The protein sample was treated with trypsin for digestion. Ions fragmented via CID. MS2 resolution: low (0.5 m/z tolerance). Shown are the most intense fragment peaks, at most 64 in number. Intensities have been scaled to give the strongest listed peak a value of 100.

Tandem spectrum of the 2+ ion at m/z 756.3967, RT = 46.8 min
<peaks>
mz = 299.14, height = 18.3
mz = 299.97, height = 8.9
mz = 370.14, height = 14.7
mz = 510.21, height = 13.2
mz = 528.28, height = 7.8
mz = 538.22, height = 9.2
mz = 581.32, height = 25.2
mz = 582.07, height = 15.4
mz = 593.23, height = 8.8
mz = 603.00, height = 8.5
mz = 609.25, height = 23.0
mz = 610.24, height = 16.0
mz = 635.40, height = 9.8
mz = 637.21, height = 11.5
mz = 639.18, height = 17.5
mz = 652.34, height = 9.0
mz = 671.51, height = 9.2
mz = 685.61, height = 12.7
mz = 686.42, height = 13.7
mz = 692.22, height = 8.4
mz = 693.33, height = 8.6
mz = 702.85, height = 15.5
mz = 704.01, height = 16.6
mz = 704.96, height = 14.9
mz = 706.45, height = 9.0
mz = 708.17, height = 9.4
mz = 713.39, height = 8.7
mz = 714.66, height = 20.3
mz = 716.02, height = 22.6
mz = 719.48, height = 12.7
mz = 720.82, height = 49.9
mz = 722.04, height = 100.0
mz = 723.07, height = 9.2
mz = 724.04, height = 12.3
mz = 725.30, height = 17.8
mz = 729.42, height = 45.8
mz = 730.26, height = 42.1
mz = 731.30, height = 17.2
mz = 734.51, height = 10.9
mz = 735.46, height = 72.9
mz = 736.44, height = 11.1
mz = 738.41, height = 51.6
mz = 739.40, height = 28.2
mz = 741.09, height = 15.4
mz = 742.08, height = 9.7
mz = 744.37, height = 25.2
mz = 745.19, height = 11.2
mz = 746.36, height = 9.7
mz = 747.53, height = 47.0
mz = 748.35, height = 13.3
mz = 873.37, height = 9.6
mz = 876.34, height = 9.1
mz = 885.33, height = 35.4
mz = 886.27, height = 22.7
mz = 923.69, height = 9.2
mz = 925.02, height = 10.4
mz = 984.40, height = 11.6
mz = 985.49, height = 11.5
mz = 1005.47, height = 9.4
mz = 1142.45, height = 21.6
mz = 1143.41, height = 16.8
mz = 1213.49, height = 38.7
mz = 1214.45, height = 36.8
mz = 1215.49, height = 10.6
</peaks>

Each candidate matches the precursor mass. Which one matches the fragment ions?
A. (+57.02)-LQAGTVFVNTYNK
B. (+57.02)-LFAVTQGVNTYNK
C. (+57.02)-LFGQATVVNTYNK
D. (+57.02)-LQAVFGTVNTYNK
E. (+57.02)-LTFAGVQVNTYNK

Answer: A, (+57.02)-LQAGTVFVNTYNK. Looking at matched b and y ions, we get 11 for A, 6 for B, 5 for C, 8 for D and 5 for E.

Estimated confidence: 85%
What each peak is: y6 = 738.41 | p-H2O 2+ = 747.53 | y11 = 1213.49 | y11 isotope = 1214.45 | y7 = 885.33 | y6 isotope = 739.40 | b6-H2O = 609.25 | y7 isotope = 886.27 | y10 = 1142.45 | b2 = 299.14 | y5 = 639.18 | y10 isotope = 1143.41 | b3 = 370.14 | b5-H2O = 510.21 | y8 = 984.40 | b8 = 873.37 | b5 = 528.28